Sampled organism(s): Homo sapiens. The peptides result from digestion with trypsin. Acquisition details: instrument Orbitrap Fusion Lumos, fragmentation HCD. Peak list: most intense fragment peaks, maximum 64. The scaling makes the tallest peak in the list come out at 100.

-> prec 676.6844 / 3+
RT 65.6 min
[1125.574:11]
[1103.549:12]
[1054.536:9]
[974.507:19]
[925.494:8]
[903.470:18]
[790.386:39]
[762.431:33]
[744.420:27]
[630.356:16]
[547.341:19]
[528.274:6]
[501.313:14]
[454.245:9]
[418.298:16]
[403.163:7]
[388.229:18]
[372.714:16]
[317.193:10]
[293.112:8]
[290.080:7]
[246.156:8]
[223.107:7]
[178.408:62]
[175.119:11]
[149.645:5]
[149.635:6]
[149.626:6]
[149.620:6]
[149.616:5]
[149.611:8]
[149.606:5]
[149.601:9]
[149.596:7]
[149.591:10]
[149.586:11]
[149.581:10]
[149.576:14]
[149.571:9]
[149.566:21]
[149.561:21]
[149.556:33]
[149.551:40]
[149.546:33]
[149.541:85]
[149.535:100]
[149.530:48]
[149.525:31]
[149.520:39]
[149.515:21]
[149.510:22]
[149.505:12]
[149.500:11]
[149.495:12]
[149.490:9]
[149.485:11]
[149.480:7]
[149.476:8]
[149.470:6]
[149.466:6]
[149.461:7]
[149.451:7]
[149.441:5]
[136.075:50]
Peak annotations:
  136.075 immonium Y
  175.119 y1
  246.156 y2
  317.193 y3
  388.229 y4
  403.163 int. LC(+57.02)E
  418.298 b1
  501.313 y5
  547.341 b2
  630.356 y6
  744.420 b4-H2O
  762.431 b4
  790.386 y7
  903.470 y8
  925.494 b5
  974.507 y9
  1054.536 b6
  1103.549 y10
  1125.574 b7
Call: (+304.21)-LEQSYEALC(+57.02)ELAAAR
Confidence: 99%
Also possible: -
Cleavages seen: 13 of 14
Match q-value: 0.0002
Source protein: Spectrin beta chain, non-erythrocytic 2 (SPTBN2, O15020)
Protein's organism: Homo sapiens